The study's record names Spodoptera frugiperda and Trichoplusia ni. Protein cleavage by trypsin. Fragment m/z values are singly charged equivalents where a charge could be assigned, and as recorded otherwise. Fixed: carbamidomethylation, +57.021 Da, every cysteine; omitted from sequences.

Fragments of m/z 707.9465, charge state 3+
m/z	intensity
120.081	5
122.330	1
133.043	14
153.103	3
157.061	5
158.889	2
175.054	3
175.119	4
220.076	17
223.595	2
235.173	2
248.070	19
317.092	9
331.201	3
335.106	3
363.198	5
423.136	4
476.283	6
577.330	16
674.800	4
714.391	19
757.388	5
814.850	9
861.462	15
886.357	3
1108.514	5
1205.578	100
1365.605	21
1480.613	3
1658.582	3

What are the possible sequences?
1) CSSCFDCPSCFHTLSTR (99%)

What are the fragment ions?
y1 (175.119), y3 (363.198), y4 (476.283), y5 (577.330), y6 (714.391), y7 (861.462), y9 (1108.514), y10 (1205.578), y11 (1365.605), y12 (1480.613), b2 (248.070), b3 (335.106), y11-NH3²⁺ (674.800), b3-H2O (317.092), a1 (133.043), a2 (220.076), int CFD (423.136), F immonium (120.081)

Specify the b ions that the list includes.
b2 and b3.

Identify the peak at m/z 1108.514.
What appears at m/z 1108.514 is y9, namely the last 9 residues (SCFHTLSTR), charge 1+.

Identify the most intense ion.
The signal at m/z 1205.578 is annotated y10: the last 10 residues (PSCFHTLSTR), charge 1+.

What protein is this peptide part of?
Dynactin subunit 4 (LOC118268469, A0A9R0F506, Spodoptera frugiperda), residues 68 to 84; it is shared, with other genes numbering 2.